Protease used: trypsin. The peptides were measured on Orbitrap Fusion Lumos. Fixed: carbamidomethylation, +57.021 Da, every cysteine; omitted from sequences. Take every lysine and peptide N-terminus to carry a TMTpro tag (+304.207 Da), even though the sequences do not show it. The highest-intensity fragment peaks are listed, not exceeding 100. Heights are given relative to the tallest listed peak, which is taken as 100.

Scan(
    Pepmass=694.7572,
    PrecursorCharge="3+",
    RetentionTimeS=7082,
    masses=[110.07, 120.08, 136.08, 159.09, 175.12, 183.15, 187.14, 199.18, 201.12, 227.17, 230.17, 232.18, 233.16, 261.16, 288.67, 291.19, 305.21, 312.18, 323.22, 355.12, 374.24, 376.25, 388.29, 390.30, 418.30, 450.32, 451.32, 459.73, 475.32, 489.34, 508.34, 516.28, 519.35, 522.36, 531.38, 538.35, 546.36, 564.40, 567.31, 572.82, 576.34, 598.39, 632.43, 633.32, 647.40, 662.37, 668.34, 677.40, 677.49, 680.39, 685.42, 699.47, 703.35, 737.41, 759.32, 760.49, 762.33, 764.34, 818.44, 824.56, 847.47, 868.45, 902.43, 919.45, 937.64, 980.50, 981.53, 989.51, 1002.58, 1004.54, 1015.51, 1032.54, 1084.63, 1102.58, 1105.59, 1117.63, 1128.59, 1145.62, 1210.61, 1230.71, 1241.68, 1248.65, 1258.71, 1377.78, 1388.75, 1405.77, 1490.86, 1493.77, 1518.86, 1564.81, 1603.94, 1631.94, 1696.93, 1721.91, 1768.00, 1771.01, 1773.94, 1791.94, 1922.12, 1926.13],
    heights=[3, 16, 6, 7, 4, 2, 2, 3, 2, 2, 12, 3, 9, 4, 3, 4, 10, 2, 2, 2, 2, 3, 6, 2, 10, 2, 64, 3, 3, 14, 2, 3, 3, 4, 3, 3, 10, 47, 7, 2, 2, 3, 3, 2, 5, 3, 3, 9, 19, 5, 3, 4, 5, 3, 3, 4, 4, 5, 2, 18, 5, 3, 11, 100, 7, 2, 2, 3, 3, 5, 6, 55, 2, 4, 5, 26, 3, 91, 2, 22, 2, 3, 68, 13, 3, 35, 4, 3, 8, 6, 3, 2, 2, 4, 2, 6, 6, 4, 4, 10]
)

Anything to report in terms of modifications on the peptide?
Modifications to report: none.

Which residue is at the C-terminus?
K (lysine).

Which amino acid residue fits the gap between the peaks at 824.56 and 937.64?
The gap comes to 113.08. The residue that fits is leucine or isoleucine (L/I), residue mass 113.08.

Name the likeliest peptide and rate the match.
RDNNDLLLFILK
Confidence in the match: almost certain

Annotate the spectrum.
m/z 120.08: imm(F)
m/z 199.18: internal LL-CO
m/z 227.17: internal LL
m/z 233.16: internal LF-CO
m/z 261.16: internal LF
m/z 288.67: b2++
m/z 305.21: tag ion
m/z 374.24: internal LLF
m/z 451.32: y1
m/z 564.40: y2
m/z 576.34: b2
m/z 677.49: y3
m/z 824.56: y4
m/z 902.43: b5-NH3
m/z 919.45: b5
m/z 937.64: y5
m/z 1004.54: a6
m/z 1015.51: b6-NH3
m/z 1032.54: b6
m/z 1117.63: a7
m/z 1128.59: b7-NH3
m/z 1145.62: b7
m/z 1230.71: a8
m/z 1241.68: b8-NH3
m/z 1258.71: b8
m/z 1377.78: a9
m/z 1388.75: b9-NH3
m/z 1405.77: b9
m/z 1490.86: a10
m/z 1518.86: b10
m/z 1603.94: y11-H2O
m/z 1631.94: b11
Probable second peptide in the scan: TLQLLNDLSIGYSSVR (3+), giving y1 175.12, b2 519.35, b3 647.40, y6 668.34, b4 760.49, y8 868.45, y9 981.53, y11 1210.61